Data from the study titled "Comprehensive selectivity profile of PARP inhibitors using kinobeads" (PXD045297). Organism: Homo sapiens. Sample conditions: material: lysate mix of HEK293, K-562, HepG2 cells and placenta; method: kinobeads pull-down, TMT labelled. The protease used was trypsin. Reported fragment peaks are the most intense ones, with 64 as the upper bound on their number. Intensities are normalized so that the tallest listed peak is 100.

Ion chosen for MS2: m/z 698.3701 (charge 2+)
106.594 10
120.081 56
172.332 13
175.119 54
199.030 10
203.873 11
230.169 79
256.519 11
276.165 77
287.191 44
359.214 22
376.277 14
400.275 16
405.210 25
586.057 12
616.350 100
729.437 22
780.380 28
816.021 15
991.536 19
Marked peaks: y(1) (175.12), y(2) (276.17), y(3) (405.21), y(6) (780.38), b(1) (287.19), b(2) (400.28), b(4) (616.35), b(5) (729.44), b(7) (991.54), imm(F) (120.08), tag ion (230.17)
Candidates:
  [TMT6plex]-GITDIFDETR (confident, 99%)
Mods: a TMT 6/10/11-plex tag on the N-terminus | Mass error: +0.9 ppm | Observed mass: 1394.726 Da | Peptide ends: one end was not made by the enzyme | Order taken from the database: T3-D4, F6-D7